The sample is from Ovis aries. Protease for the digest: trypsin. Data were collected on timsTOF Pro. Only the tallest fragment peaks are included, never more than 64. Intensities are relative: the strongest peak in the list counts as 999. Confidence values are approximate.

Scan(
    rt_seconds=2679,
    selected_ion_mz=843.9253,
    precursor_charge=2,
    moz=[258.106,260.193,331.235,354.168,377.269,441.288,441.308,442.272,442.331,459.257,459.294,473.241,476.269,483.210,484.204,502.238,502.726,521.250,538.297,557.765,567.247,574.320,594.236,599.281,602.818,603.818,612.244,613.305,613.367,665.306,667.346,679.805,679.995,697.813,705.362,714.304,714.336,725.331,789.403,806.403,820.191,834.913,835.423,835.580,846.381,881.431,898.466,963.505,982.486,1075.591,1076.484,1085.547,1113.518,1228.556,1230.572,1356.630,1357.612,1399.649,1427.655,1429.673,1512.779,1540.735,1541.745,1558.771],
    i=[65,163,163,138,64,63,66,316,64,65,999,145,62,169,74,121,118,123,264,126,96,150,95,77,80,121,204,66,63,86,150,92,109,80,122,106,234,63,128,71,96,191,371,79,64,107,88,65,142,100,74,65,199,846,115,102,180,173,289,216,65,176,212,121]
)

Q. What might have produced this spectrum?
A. {"(-17.03)-QLEEELRTMDQALK": "99%"}

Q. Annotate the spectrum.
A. y4 (459.294), b10 (1228.556), precursor-NH3++ (835.423), y4-NH3 (442.272), b12 (1427.655), y9++ (538.297), b12++ (714.336), b13 iso1 (1541.745), b5 (612.244), b9 (1113.518), precursor-H2O++ (834.913), b13 (1540.735), a12 (1399.649), b4 (483.210), y2 (260.193), y3 (331.235), y5 (574.320), y11++ (667.346), y8-NH3++ (473.241), b8 (982.486), b3 (354.168), y6 (705.362), y13-NH3 (1558.771), b7 (881.431), b11 (1356.630), y9 (1075.591), b5-H2O (594.236), y10++ (602.818), y7 (806.403), b6 (725.331)

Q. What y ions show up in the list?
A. y2, y3, y4, y5, y6, y7, y9, y10 and y11.

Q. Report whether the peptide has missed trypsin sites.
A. 1, after R7.

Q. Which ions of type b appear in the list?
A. b3, b4, b5, b6, b7, b8, b9, b10, b11, b12 and b13.